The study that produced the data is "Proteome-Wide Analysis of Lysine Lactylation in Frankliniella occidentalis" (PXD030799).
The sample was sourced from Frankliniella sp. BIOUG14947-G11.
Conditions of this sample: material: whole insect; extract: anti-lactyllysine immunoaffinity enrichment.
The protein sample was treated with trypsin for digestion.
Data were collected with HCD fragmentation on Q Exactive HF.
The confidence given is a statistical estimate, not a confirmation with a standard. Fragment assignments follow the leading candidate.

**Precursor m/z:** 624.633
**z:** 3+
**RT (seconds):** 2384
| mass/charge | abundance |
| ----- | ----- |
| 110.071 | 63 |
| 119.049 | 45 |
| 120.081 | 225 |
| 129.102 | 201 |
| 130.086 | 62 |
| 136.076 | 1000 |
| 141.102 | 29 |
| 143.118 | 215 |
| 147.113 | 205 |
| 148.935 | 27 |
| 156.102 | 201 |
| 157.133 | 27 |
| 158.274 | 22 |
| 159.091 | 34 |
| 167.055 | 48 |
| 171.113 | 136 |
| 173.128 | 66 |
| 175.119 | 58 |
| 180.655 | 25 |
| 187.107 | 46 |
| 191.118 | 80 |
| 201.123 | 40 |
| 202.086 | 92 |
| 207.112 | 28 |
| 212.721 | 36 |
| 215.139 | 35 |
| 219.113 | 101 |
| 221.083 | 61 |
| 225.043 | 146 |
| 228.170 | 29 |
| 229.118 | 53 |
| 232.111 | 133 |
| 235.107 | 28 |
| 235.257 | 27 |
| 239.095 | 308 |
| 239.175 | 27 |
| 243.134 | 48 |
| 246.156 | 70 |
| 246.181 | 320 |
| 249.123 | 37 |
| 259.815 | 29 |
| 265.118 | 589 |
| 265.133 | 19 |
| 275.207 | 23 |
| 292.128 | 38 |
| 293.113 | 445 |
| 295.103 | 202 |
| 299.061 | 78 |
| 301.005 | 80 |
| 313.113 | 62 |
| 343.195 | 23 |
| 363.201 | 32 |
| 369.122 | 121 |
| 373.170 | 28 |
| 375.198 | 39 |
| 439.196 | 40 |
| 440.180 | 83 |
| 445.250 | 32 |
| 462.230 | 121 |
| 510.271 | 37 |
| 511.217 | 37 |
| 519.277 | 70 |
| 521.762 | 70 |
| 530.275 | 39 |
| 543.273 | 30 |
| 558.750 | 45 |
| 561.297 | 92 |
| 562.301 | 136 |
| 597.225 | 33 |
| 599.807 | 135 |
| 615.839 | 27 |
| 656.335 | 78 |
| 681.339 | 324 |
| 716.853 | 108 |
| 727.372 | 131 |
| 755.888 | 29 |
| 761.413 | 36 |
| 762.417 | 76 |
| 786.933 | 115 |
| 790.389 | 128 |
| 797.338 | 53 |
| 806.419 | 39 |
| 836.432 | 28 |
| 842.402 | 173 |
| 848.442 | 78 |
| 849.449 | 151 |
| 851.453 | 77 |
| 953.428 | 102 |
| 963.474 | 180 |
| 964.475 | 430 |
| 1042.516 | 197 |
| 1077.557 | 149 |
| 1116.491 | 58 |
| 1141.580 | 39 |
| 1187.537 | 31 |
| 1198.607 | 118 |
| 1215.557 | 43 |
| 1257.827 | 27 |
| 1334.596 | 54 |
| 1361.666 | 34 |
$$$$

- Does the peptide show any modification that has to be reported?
  Yes, modified as follows: lactylation on K8.

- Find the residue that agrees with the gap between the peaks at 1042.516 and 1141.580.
  Difference 99.064, in line with valine (V) (residue mass 99.068).

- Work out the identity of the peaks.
  y1 (147.113), y2 (246.181), y5 (519.277), y6 (656.335), y7 (727.372), y8 (842.402), y9 (1042.516), y9^2+ (521.762), y10 (1141.580), y11 (1198.607), y11^2+ (599.807), y12 (1361.666), y12^2+ (681.339), y13^2+ (716.853), y14^2+ (790.389), b2 (293.113), b3 (440.180), b4 (511.217), y1-H2O (129.102), y1-NH3 (130.086), y2-H2O (228.170), y3-H2O (343.195), a2 (265.118), int(FA-CO) (191.118), int(AY-CO) (207.112), int(FA) (219.113), int(AY) (235.107), int(AYG) (292.128), int(TGDV) (373.170), int(FAYG) (439.196), imm(H) (110.071), imm(F) (120.081), imm(Y) (136.076)

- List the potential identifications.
  YEFAYGVK(+72.02)DAHTGDVK (confidence 0.90)